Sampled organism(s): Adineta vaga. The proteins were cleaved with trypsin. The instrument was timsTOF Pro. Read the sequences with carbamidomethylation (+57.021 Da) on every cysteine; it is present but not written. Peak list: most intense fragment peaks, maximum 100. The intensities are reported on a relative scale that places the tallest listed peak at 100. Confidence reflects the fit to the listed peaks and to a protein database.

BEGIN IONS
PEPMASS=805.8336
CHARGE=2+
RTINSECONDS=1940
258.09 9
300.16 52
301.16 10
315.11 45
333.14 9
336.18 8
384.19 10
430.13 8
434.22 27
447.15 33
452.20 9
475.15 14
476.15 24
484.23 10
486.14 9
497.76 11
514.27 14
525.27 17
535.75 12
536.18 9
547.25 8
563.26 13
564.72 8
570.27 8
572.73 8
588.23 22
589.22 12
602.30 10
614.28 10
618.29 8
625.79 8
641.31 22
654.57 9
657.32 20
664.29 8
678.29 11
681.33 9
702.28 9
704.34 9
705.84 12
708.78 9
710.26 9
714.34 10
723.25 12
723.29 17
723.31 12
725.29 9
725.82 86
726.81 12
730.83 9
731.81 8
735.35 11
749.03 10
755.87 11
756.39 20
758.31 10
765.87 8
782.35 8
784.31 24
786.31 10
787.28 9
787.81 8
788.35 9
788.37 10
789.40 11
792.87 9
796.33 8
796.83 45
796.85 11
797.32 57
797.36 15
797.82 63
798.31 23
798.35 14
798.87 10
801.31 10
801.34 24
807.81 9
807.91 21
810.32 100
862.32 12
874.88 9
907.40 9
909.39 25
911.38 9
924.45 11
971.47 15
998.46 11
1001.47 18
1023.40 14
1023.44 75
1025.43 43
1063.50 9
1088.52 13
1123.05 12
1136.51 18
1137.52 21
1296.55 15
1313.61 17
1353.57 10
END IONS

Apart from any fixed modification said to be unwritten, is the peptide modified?
No modification to report.

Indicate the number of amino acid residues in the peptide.
13 residues in total.

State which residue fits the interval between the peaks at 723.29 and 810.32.
Here the gap is 87.03, a match for serine (S) with its residue mass of 87.03.

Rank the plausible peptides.
CPGCINVSCEQMR
Confidence: 0.99

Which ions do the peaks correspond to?
m/z 434.22: y3
m/z 563.26: y4
m/z 723.29: y5
m/z 810.32: y6
m/z 909.39: y7
m/z 1023.44: y8
m/z 1136.51: y9
m/z 1296.55: y10
m/z 1353.57: y11
m/z 725.82: y12++
m/z 258.09: b2
m/z 315.11: b3
m/z 475.15: b4
m/z 588.23: b5
m/z 702.28: b6
m/z 801.34: b7
m/z 784.31: b7-NH3
m/z 447.15: a4
m/z 796.83: parent-H2O++
m/z 797.32: parent-NH3++
m/z 641.31: internal-PGCINV
m/z 797.82: parent-NH3++ 13C
m/z 1137.52: y9 13C